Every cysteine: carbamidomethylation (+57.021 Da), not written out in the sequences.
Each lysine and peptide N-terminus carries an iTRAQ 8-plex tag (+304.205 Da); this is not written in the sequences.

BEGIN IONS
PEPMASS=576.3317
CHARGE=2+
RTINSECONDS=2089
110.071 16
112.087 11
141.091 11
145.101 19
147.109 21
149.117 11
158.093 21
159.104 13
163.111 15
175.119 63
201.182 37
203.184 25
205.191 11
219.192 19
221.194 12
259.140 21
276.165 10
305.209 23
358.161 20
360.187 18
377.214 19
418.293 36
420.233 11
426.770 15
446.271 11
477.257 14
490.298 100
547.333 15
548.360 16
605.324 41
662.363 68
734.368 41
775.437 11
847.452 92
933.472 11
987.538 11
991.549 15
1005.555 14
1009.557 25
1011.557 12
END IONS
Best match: IEDITTR, probability 0.99
PTMs: only the fixed ones; Chemical formula: C42[13C]7H86N13[15N]O17; Calculated monoisotopic mass: 1150.6501 Da; Explained intensity: 53%; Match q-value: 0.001; Neutral mass: 1150.649 Da
Ions assigned: 112.087 [imm. R-17]; 158.093 [y1-17]; 175.119 [y1]; 259.140 [y2-17]; 276.165 [y2]; 305.209 [cleaved tag]; 358.161 [internal EDI]; 360.187 [y3-17]; 377.214 [y3]; 418.293 [b1]; 490.298 [y4]; 547.333 [b2]; 605.324 [y5]; 662.363 [b3]; 734.368 [y6]; 775.437 [b4]

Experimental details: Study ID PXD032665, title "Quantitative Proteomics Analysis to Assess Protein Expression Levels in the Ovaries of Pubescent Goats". organism=Capra hircus. Sample details: strain: Anhui white goat; material: ovary; itraq mix: prepubertal and pubertal ovaries. The protease here was trypsin. For these measurements the instrument was Q Exactive HF.